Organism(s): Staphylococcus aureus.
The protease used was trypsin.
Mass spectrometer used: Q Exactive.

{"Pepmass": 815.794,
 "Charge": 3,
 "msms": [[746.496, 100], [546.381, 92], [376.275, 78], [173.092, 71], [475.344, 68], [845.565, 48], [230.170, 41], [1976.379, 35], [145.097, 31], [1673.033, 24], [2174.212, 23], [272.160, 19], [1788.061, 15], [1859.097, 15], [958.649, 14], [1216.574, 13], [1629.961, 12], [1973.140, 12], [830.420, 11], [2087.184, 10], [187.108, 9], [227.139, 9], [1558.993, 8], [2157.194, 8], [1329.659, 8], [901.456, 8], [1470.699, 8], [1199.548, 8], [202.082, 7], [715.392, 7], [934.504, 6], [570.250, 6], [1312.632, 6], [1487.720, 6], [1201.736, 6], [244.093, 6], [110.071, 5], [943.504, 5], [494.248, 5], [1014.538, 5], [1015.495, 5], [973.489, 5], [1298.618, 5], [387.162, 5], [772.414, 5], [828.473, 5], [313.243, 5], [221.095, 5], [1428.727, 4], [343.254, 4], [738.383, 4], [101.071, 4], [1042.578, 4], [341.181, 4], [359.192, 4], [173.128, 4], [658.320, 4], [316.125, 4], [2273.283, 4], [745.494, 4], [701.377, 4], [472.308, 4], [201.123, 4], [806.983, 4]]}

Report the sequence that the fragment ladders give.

Precursor neutral mass is 2444.360 Da (m/z 815.794, charge state 3+).

y ions read from the C-terminal end; the starting point is water plus a proton (19.018):
y1 376.275: +357.257 = K(+229.16)
y2 475.344: +99.069 = V
y3 546.381: +71.037 = A
y5 746.496: +200.115 = a gap (could be L/I + S, or T + V, in either order)
y6 845.565: +99.069 = V
y7 958.649: +113.084 = L/I
y9 1201.736: +243.087 = a gap (could be D + Q, or E + N, or G + W, in either order)
y10 1558.993: +357.257 = K(+229.16)
y11 1673.033: +114.040 = N
y12 1788.061: +115.028 = D
y13 1859.097: +71.036 = A
y14 1973.140: +114.043 = N
y15 2087.184: +114.044 = N
y16 2174.212: +87.028 = S
y17 2273.283: +99.071 = V
Between the last y ion and the whole peptide (MH+): 172.08 = a gap (could be A + T, in either order)

For the b series, read from the N-terminus and start from a proton (1.007):
b2 173.092: +172.085 = a gap (could be A + T, in either order)
b3 272.160: +99.068 = V
b4 359.192: +87.032 = S
b ion 658.320: +299.128 = a gap, not read here
b ion 1487.720: +829.400 = a gap, not read here

So far the sequence reads {172.085}VSNNADNK(+229.16){243.087}LV{200.115}AVK(+229.16), with masses in place of the unread parts. Each L may be isoleucine.

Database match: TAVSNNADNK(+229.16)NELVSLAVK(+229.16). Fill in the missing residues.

172.085: TA, 172.085 by calculation
243.087: NE, 243.086 by calculation
200.115: SL, 200.116 by calculation
The peptide's calculated mass is 2444.364 Da.

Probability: 99%
Peak assignments: y1 at 376.275 | y2 at 475.344 | y3 at 546.381 | y5 at 746.496 | y6 at 845.565 | y7 at 958.649 | y9 at 1201.736 | y10 at 1558.993 | y11 at 1673.033 | y12 at 1788.061 | y13 at 1859.097 | y14 at 1973.140 | y15 at 2087.184 | y16 at 2174.212 | y17 at 2273.283 | b2 at 173.092 | b3 at 272.160 | b4 at 359.192 | b7 at 658.320 | b12 at 1487.720 | y16-NH3 at 2157.194 | b4-H2O at 341.181 | b6-NH3 at 570.250 | b12-NH3 at 1470.699 | a2 at 145.097 | int. SL-CO at 173.128 | int. VS at 187.108 | int. SL at 201.123 | int. SN at 202.082 | int. NE at 244.093 | int. SNN at 316.125 | int. SNNA at 387.162 | int. NK(+229.16) at 472.308 | int. DNK(+229.16)N at 701.377 | int. NK(+229.16)NE at 715.392 | tag ion at 230.170